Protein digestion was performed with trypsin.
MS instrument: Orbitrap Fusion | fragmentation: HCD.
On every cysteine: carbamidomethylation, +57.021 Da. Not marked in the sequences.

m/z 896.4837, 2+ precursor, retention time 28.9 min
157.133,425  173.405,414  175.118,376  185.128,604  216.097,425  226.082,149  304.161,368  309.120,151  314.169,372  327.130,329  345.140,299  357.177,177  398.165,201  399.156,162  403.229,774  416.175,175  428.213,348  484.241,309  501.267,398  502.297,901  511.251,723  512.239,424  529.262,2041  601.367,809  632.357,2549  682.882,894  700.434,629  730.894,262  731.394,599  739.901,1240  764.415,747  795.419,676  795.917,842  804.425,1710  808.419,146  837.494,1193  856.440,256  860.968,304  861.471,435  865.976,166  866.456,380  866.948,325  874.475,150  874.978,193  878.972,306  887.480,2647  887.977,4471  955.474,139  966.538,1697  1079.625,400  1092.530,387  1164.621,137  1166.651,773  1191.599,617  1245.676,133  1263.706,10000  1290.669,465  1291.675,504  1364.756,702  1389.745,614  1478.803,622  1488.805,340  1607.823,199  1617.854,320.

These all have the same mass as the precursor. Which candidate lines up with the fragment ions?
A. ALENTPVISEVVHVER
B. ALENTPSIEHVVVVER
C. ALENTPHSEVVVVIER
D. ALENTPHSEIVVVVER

Selected: B, ALENTPSIEHVVVVER. Matched b and y ions: 20 for A, 30 for B, 18 for C and 26 for D.

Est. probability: 99%
Labelled peaks: 175.118 is y(1) | 304.161 is y(2) | 403.229 is y(3) | 502.297 is y(4) | 601.367 is y(5) | 700.434 is y(6) | 837.494 is y(7) | 966.538 is y(8) | 1079.625 is y(9) | 1166.651 is y(10) | 1263.706 is y(11) | 632.357 is y(11)++ | 1364.756 is y(12) | 682.882 is y(12)++ | 1478.803 is y(13) | 739.901 is y(13)++ | 1607.823 is y(14) | 804.425 is y(14)++ | 860.968 is y(15)++ | 185.128 is b(2) | 314.169 is b(3) | 428.213 is b(4) | 529.262 is b(5) | 955.474 is b(9) | 1092.530 is b(10) | 1191.599 is b(11) | 1290.669 is b(12) | 1389.745 is b(13) | 1488.805 is b(14) | 1617.854 is b(15) | 730.894 is y(13)-H2O++ | 731.394 is y(13)-NH3++ | 795.419 is y(14)-H2O++ | 795.917 is y(14)-NH3++ | 511.251 is b(5)-H2O | 512.239 is b(5)-NH3 | 808.419 is b(8)-H2O | 157.133 is a(2) | 501.267 is a(5) | 887.480 is prec-H2O++ | 887.977 is prec-NH3++ | 216.097 is internal NT | 327.130 is internal ENT-H2O | 345.140 is internal ENT | 357.177 is internal LEN | 861.471 is y(15)++ 13C | 1291.675 is b(12) 13C